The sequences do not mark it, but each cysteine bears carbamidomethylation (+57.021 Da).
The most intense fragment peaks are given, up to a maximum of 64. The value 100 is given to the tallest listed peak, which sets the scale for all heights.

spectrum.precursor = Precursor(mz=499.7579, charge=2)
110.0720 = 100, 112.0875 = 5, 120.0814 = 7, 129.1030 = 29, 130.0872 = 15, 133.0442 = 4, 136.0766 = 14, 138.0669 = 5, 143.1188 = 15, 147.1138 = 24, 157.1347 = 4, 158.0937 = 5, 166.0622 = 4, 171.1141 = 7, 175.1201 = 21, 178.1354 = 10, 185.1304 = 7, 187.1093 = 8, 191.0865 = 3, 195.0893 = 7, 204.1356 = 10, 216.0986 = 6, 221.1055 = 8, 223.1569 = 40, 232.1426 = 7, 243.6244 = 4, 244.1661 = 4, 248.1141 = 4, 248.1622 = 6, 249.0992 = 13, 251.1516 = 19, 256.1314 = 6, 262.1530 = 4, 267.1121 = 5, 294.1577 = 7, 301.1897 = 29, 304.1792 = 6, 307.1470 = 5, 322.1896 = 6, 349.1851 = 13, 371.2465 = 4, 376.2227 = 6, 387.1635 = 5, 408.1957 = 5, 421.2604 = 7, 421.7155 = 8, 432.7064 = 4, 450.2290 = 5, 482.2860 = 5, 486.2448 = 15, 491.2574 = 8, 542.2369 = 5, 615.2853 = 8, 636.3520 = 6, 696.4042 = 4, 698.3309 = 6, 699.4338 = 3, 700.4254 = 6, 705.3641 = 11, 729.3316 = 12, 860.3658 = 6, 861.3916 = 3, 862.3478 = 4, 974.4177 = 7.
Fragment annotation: 110.0720 (imm. H), 120.0814 (imm. F), 129.1030 (a2), 130.0872 (y1-NH3), 147.1138 (y1), 187.1093 (y2-NH3), 204.1356 (y2), 294.1577 (b3), 301.1897 (y3), 421.7155 (y8++), 450.2290 (y9++), 698.3309 (b7), 705.3641 (y7)
Putative IDs:
- VGHGAFEPGK: confident, 99%
PTMs: none | Molecular formula: C45H67N13O13 | Error: +3.1 ppm | Share of listed intensity explained: 40% | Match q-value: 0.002 | Specificity: one end was not made by the enzyme | Residues whose order the peaks leave open: G4-E7

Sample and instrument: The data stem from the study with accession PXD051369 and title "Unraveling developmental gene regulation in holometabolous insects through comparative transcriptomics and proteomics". Taxon: Bombyx mori. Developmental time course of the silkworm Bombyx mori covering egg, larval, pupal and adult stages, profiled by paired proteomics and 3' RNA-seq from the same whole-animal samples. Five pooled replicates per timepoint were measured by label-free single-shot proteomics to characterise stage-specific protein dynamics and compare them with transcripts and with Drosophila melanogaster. Experimental condition: material: whole animal; time: egg, freshly laid (white); stage: egg. Proteins were cut into peptides with trypsin. Instrument: Orbitrap Exploris 480 (fragmentation by HCD).